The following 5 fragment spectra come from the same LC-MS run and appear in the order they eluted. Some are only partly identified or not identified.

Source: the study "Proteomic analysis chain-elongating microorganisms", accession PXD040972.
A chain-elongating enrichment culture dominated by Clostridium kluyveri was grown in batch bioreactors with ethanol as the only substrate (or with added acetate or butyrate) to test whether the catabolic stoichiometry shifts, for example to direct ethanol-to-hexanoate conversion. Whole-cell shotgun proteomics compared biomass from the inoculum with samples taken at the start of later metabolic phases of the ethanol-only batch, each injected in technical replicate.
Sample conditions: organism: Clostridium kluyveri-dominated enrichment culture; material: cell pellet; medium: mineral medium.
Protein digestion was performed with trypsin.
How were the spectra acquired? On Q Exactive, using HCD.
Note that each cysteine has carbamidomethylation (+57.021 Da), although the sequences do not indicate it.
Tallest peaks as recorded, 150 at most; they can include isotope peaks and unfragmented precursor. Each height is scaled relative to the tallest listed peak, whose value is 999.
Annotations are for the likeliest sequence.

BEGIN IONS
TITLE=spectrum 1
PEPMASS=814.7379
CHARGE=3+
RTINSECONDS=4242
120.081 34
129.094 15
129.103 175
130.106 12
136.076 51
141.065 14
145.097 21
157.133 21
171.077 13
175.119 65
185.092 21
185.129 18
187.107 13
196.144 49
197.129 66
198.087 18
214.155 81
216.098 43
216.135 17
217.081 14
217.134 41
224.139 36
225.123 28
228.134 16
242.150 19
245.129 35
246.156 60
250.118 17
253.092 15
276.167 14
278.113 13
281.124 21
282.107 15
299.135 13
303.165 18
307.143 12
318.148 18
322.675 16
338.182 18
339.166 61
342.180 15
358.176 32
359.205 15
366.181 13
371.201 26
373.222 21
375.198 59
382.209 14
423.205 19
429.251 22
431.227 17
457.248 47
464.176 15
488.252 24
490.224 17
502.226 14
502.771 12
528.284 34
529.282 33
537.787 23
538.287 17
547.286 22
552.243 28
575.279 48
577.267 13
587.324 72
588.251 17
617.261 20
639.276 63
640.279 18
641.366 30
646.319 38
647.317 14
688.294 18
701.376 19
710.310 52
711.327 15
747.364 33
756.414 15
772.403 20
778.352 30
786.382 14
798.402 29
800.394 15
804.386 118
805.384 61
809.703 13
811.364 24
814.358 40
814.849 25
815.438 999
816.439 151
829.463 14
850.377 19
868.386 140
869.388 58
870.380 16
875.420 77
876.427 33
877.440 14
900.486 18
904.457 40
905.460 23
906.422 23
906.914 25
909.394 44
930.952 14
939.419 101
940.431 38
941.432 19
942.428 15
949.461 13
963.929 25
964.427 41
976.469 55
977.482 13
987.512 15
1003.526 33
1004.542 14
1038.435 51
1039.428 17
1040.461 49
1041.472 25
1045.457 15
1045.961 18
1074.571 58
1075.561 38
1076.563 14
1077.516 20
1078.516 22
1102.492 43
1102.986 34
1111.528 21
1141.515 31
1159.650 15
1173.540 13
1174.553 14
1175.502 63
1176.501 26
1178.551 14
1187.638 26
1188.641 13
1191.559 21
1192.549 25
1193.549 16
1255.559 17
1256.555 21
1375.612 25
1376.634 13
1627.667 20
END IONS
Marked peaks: 868.39 -> y8+; 804.39 -> y8-CH4SO+; 939.42 -> y9+; 875.42 -> y9-CH4SO+; 175.12 -> y1+; 639.28 -> y5+; 805.38 -> y8-CH4SO+ iso1; 869.39 -> y8+ iso1; 976.47 -> y10-CH4SO+; 710.31 -> y6+; 136.08 -> imm Y; 1040.46 -> y10+; 575.28 -> y5-CH4SO+; 646.32 -> y6-CH4SO+; 747.36 -> y7-CH4SO+; 876.43 -> y9-CH4SO+ iso1; 1141.52 -> y11+; 552.24 -> y4+; 1041.47 -> y10+ iso1; 1192.55 -> y12-CH4SO+; 811.36 -> y7+; 1078.52 -> y11-CH4SO+ iso1; 145.10 -> a2+; 1256.56 -> y12+; 1077.52 -> y11-CH4SO+; 701.38 -> b13++; 423.21 -> y3+; 850.38 -> y8-H2O+; 640.28 -> y5+ iso1; 1193.55 -> y12-CH4SO+ iso1; 359.21 -> y3-CH4SO+; 647.32 -> y6-CH4SO+ iso1; 276.17 -> y2+
Peptide matches:
- ATKPLMPYLAVN(deam)TTAGTASEM(ox)TR selected as M+1 (good)
Calculated mass: 2440.1978 Da

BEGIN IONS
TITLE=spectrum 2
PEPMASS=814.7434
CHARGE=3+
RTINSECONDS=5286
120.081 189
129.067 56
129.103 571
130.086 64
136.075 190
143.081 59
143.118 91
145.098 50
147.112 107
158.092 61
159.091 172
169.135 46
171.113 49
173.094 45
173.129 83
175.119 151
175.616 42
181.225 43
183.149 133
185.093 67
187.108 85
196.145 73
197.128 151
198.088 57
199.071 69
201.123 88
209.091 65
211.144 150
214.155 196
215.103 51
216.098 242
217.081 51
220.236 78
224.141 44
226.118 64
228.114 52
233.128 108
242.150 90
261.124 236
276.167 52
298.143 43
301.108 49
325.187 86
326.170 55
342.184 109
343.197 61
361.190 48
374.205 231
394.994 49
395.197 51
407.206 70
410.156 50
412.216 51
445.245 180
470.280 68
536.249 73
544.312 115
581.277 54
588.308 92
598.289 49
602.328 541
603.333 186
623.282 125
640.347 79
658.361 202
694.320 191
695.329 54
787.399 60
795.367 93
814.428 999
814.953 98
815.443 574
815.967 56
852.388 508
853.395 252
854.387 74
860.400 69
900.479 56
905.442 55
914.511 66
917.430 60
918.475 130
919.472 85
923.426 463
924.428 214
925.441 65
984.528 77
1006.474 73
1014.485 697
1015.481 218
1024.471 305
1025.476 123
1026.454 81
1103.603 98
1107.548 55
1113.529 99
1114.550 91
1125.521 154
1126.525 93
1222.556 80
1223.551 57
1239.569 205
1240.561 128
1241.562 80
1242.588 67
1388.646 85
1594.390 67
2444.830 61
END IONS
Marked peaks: 852.39 -> y8+; 923.43 -> y9+; 1024.47 -> y10+; 853.40 -> y8+ iso1; 374.21 -> internal PYL; 924.43 -> y9+ iso1; 1239.57 -> y12+; 658.36 -> b6+; 694.32 -> y6+; 136.08 -> imm Y; 445.25 -> internal PYLA; 1125.52 -> y11+; 175.12 -> y1+; 918.48 -> b8+; 623.28 -> y5+; 1025.48 -> y10+ iso1; 544.31 -> internal PYLAV; 795.37 -> y7+; 1126.53 -> y11+ iso1; 919.47 -> b8+ iso1; 640.35 -> b6-H2O+; 536.25 -> y4+; 407.21 -> y3+; 158.09 -> y1-NH3+; 695.33 -> y6+ iso1; 276.17 -> y2+; 145.10 -> a2+; 173.09 -> b2+
Peptide matches:
- ATKPLM(ox)PYLAVNTTAGTASEMTR selected as M+2 (good)
Calculated mass: 2439.2138 Da
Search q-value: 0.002

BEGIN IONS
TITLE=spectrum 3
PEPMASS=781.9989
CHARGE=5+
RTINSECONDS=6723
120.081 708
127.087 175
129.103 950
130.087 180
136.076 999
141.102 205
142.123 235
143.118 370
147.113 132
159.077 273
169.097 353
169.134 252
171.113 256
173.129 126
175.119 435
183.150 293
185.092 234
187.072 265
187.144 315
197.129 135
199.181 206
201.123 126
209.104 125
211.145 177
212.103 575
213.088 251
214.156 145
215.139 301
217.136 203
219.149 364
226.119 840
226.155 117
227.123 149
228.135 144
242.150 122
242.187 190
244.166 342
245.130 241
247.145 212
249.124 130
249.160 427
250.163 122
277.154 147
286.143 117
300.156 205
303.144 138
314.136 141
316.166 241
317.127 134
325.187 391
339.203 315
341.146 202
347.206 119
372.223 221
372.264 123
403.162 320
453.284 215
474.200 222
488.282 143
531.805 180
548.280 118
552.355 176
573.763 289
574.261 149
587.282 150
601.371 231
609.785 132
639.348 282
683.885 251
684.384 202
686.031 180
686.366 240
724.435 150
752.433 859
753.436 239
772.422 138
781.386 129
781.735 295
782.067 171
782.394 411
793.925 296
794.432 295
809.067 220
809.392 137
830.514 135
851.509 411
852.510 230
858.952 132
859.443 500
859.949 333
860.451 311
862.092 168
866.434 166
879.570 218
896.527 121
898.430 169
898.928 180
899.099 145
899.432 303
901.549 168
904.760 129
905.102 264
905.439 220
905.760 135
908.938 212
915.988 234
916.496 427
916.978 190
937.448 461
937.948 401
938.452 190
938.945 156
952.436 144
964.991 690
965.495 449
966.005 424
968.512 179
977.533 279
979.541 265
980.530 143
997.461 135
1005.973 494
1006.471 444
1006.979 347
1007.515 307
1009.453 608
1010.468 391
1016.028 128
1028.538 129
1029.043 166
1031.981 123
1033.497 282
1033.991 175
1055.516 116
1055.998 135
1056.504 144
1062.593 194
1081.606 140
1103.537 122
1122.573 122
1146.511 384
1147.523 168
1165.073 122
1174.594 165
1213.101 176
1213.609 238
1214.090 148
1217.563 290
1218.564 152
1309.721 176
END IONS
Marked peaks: 752.43 -> b7+; 120.08 -> imm F; 1009.45 -> y9+; 212.10 -> internal GGP; 1005.97 -> y19++; 937.45 -> y18++; 1006.47 -> y19++ iso1; 175.12 -> y1+; 851.51 -> b8+; 937.95 -> y18++ iso1; 325.19 -> internal PNL; 1146.51 -> y10+; 1006.98 -> y19++ iso2; 1217.56 -> y11+; 573.76 -> y10++; 639.35 -> b6+; 159.08 -> a2+; 187.07 -> b2+; 905.10 -> y26+++ iso1; 316.17 -> internal PAF; 753.44 -> b7+ iso1; 1213.61 -> y23++ iso1; 852.51 -> b8+ iso1; 809.07 -> y23+++; 905.44 -> y26+++ iso2; 453.28 -> internal LKPN; 908.94 -> y17++; 300.16 -> b3+; 1062.59 -> b10-H2O+; 938.45 -> y18++ iso2; 531.81 -> b10-H2O++; 1213.10 -> y23++; 1147.52 -> y10+ iso1; 1218.56 -> y11+ iso1; 724.44 -> a7+; 587.28 -> y16+++; 574.26 -> y10++ iso1; 952.44 -> y8+; 997.46 -> y19-NH3++; 904.76 -> y26+++; 347.21 -> y3+; 1055.52 -> y20++
Peptide matches:
- DALKPNLVQTLEGTPAFVHGGPFANIAHGCNSIMATR selected as M+1 (good)
Calculated mass: 3903.9512 Da
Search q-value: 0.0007

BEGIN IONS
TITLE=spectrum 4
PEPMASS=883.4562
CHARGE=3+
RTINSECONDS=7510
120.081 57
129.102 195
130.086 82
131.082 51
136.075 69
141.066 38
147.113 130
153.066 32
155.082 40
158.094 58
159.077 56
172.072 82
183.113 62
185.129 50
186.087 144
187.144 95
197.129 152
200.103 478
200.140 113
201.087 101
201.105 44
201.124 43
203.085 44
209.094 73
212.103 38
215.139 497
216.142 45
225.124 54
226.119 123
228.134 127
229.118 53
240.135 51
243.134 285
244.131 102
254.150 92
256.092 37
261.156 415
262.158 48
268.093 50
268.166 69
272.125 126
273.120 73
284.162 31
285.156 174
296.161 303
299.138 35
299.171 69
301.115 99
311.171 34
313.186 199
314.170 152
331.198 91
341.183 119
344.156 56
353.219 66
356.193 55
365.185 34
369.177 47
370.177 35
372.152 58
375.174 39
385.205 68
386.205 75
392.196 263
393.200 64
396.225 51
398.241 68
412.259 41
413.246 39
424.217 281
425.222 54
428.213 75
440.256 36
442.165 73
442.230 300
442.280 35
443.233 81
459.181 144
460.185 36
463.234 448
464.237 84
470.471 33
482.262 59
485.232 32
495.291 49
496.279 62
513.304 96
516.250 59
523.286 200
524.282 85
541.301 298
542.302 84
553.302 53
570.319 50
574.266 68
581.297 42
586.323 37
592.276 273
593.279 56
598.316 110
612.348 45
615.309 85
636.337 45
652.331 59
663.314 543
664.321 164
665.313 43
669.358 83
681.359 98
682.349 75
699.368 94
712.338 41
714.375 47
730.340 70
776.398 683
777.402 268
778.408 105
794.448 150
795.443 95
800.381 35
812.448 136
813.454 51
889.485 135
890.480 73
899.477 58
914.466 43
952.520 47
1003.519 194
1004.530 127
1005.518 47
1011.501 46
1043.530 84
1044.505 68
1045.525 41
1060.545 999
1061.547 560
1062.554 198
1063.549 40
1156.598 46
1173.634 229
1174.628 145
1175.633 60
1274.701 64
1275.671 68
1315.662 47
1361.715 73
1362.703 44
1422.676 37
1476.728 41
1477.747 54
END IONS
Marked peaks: 215.14 -> a2+; 261.16 -> y2+; 296.16 -> b3-H2O+; 442.23 -> b4+; 541.30 -> b5+; 243.13 -> b2+; 424.22 -> b4-H2O+; 523.29 -> b5-H2O+; 313.19 -> internal IAQ; 129.10 -> y1-H2O+; 285.16 -> internal QVG; 314.17 -> b3+; 794.45 -> b8-H2O+; 812.45 -> b8+; 147.11 -> y1+; 272.13 -> internal AEA; 598.32 -> b6+; 244.13 -> y2-NH3+; 681.36 -> y13++; 513.30 -> a5+; 699.37 -> b7+; 615.31 -> y6-CH4SO+; 542.30 -> b5+ iso1; 130.09 -> y1-NH3+; 443.23 -> b4+ iso1; 682.35 -> b7-NH3+; 386.21 -> internal QVGT; 1361.72 -> y13+; 273.12 -> internal SAN; 299.17 -> internal AQV; 398.24 -> internal IGNI; 899.48 -> b9+; 356.19 -> internal AQVG; 225.12 -> b2-H2O+; 425.22 -> b4-H2O+ iso1; 131.08 -> y2++; 813.45 -> b8+ iso1; 262.16 -> y2+ iso1; 952.52 -> b10-H2O+; 216.14 -> a2+ iso1; 581.30 -> b6-NH3+; 412.26 -> internal IAQV; 1476.73 -> y14+
Peptide matches:
- EIAQVGTISANSDATIGNIIAEAM(ox)NK selected as M+1 (fair)
- EIAQVGTISANSDATIGN(deam)IIAEAM(ox)NK (speculative)
- EIAQVGTISAN(deam)SDATIGNIIAEAM(ox)NK (speculative)
The extra dalton could be deamidation or an isotope peak.

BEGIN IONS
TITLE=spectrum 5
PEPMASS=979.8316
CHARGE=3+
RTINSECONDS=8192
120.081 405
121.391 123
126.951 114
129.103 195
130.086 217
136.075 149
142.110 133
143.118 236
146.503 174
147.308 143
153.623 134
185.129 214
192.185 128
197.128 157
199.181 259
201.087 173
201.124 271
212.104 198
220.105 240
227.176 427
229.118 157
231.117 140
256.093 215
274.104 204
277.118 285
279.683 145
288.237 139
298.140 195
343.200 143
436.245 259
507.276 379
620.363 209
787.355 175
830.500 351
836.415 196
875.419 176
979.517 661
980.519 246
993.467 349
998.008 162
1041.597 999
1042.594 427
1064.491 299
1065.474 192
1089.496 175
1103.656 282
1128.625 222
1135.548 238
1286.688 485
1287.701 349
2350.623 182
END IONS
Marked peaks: 1041.60 -> y10+; 1286.69 -> y13+; 1042.59 -> y10+ iso1; 120.08 -> imm F; 507.28 -> y5+; 830.50 -> y8+; 1287.70 -> y13+ iso1; 436.25 -> y4+; 1128.63 -> y11+; 130.09 -> y1-NH3+; 256.09 -> b3-H2O+; 620.36 -> y6+; 274.10 -> b3+; 129.10 -> y1-H2O+
Peptide matches:
- GSEFELEVDTVIMSLGTSPNPLIASTTK selected as M+1 (good)
Calculated mass: 2935.4736 Da
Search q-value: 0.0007